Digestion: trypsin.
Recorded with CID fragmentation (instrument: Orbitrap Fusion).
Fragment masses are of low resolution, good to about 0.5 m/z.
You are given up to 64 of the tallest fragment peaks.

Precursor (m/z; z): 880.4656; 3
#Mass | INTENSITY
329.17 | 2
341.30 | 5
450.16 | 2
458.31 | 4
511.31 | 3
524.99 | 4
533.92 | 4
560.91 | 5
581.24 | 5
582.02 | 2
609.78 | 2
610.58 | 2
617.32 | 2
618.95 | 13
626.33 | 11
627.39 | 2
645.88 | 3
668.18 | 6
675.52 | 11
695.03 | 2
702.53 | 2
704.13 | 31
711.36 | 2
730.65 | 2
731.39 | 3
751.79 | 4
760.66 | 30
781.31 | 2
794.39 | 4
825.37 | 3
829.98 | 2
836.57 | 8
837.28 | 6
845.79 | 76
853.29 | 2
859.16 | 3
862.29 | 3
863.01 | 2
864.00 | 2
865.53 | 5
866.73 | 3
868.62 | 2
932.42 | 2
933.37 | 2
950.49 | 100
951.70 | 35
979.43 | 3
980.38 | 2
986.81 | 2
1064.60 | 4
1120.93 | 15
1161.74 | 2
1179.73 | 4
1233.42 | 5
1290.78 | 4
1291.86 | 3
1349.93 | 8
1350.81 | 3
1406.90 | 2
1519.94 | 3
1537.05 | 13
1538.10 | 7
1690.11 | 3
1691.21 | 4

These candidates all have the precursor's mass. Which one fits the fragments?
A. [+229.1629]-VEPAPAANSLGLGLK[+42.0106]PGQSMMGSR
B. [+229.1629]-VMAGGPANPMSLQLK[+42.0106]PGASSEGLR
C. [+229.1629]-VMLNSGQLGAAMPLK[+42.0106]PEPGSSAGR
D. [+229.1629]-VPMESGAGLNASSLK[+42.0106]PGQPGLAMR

Answer: A, [+229.1629]-VEPAPAANSLGLGLK[+42.0106]PGQSMMGSR. Number of matched b and y ions: 26 for A, 4 for B, 6 for C and 3 for D.

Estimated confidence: 0.99
Fragment assignments:
581.24: y5
668.18: y6
950.49: y9
1120.93: y10
560.91: y10^2
1290.78: y12
645.88: y12^2
329.17: b1
458.31: b2
626.33: b4
794.39: b6
865.53: b7
979.43: b8
1179.73: b10
618.95: b11^2
1349.93: b12
675.52: b12^2
1406.90: b13
704.13: b13^2
1519.94: b14
760.66: b14^2
1690.11: b15
845.79: b15^2
932.42: y9-18
695.03: b13-18^2
627.39: b4+i
933.37: y9-18+i
980.38: b8+i
1291.86: y12+i
1350.81: b12+i